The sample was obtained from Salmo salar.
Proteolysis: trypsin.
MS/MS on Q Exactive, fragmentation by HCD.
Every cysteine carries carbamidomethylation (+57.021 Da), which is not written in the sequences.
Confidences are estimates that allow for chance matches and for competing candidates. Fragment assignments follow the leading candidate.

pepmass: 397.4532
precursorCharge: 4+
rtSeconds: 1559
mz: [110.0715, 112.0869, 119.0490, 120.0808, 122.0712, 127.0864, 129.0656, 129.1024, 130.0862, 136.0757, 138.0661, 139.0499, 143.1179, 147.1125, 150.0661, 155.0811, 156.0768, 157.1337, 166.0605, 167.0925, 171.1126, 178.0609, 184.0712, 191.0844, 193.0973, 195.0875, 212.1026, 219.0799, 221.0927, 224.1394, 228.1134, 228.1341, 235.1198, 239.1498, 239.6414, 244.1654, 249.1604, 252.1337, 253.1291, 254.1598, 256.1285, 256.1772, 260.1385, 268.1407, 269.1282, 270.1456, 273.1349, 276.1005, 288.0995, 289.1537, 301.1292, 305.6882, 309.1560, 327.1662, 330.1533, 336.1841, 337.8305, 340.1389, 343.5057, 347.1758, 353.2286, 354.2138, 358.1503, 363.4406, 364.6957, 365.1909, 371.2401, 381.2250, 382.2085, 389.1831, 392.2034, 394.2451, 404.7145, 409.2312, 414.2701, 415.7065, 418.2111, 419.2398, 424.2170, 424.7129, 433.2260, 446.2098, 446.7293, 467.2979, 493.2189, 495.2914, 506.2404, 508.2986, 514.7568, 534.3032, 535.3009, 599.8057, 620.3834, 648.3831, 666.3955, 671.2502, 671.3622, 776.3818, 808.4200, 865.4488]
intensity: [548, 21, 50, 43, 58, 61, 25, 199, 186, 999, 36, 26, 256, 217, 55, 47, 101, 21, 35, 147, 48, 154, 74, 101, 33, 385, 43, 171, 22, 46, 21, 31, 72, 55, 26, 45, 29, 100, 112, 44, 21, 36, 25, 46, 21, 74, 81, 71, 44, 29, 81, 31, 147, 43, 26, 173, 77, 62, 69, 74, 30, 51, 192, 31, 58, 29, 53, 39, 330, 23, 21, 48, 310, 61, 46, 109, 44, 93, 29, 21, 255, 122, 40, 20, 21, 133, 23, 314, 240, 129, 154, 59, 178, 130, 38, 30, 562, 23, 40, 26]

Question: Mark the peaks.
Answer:
y1: 156.0768
y2: 253.1291
y3: 409.2312
y4: 508.2986
y5: 671.3622
y5^2+: 336.1841
y6: 808.4200
y6^2+: 404.7145
y6^3+: 270.1456
y7: 865.4488
y7^2+: 433.2260
y7^3+: 289.1537
y8^2+: 514.7568
y8^3+: 343.5057
y10^2+: 599.8057
b2: 219.0799
b3: 276.1005
b4: 389.1831
b5: 446.2098
y1-18: 138.0661
y2-18: 235.1198
y3-17: 392.2034
y7-17^2+: 424.7129
y8-17^2+: 506.2404
b2-64: 155.0811
b3-64: 212.1026
b5-64: 382.2085
b6-64: 495.2914
a2: 191.0844
a5: 418.2111
internal AG: 129.0656
internal GL-28: 143.1179
internal GH-28: 167.0925
internal GL: 171.1126
internal YG-28: 193.0973
internal GH: 195.0875
internal YG: 221.0927
internal GLG: 228.1341
internal RP: 254.1598
internal VR: 256.1772
internal HY-28: 273.1349
internal HY: 301.1292
internal VRP: 353.2286
internal YGH: 358.1503
internal YVR: 419.2398
imm. H: 110.0715
imm. R-17: 112.0869
imm. Y: 136.0757

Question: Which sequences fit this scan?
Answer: M(+15.99)AGLGLYGHYVRPH
Assignment confidence: 0.99
Lower-ranked matches: none found

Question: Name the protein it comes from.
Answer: Apolipoprotein A-II (LOC106605687, A0A1S3RYP1), residues 148 to 161; the same sequence is also encoded elsewhere (other genes: 1).